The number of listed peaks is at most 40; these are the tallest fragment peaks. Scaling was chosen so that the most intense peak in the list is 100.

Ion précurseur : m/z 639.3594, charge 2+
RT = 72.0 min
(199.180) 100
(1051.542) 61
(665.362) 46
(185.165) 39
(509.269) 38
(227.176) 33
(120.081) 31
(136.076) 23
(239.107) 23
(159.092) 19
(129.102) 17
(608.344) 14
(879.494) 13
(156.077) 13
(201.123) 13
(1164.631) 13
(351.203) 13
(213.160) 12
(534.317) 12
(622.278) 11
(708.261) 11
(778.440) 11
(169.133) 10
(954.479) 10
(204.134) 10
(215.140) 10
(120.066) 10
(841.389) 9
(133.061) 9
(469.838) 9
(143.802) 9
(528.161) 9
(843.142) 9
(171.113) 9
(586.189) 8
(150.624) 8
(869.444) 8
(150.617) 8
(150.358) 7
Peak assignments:
m/z 204.134: y2
m/z 351.203: y3
m/z 509.269: y5
m/z 608.344: y6
m/z 665.362: y7
m/z 778.440: y8
m/z 879.494: y9
m/z 1051.542: y11
m/z 1164.631: y12
m/z 227.176: b2
m/z 129.102: y1-H2O
m/z 199.180: a2
m/z 171.113: int(LG)
m/z 215.140: int(TL)
m/z 120.081: immonium F
Putative peptide: ILGDTLGVGTFGK 99%
Mass error: +1.2 ppm | Backbone bonds with an ion: 9 of 12 | Observed mass: 1276.704 Da | Specificity: one end was not made by the enzyme | Residues the ladder does not order: G3-D4, G9-T10, G12-K13

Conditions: Origin (species): Homo sapiens. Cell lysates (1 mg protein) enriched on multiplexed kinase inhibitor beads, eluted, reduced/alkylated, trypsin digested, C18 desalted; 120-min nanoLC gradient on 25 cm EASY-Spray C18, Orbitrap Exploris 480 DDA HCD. The proteins had been digested by trypsin. The method of fragmentation was HCD.